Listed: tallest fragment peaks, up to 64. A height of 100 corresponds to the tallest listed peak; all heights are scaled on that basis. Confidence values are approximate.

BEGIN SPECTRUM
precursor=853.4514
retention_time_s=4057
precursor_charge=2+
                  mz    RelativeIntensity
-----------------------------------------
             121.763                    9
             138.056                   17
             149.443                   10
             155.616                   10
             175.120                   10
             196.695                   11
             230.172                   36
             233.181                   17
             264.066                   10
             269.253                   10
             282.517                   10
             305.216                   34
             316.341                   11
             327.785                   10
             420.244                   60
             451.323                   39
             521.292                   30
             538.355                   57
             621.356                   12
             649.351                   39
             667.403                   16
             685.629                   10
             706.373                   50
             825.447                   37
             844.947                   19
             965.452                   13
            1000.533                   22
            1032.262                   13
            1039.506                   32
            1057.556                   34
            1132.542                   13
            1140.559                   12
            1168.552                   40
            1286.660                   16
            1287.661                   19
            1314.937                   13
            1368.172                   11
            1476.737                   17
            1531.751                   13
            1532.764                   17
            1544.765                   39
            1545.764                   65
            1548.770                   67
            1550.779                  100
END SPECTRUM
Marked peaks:
  305.216 intact tag
  420.244 b1
  451.323 y1
  521.292 b2
  538.355 y2
  621.356 a3
  649.351 b3
  667.403 y3
  706.373 b4
  844.947 precursor-NH3 2+
  1000.533 y6
  1039.506 b7
  1057.556 y7
  1140.559 a8
  1168.552 b8
  1286.660 y9
  1287.661 y9 M+1
Top candidate: [TMTpro]-DTQGFGEESK[TMTpro]
Estimated confidence: 99%
Could also be: none close
Formula: C61[13C]14H118N14[15N]4O26
Calculated monoisotopic mass: 1704.8816 Da
Error: +3.9 ppm
Matched intensity: 47%
Bond coverage: 7 of 9
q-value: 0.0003
Protein: Small integral membrane protein 7 (Smim7, Q5RKS2)
Location: 27-36
Species: Mus musculus
Neutral mass: 1704.888 Da

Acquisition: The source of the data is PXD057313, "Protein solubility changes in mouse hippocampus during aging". Sample species: Mus musculus. Sample conditions: run type: fraction series; material: hippocampus; fraction: 27. Protease used: trypsin. Spectra were acquired by HCD fragmentation; the instrument was Orbitrap Exploris 480.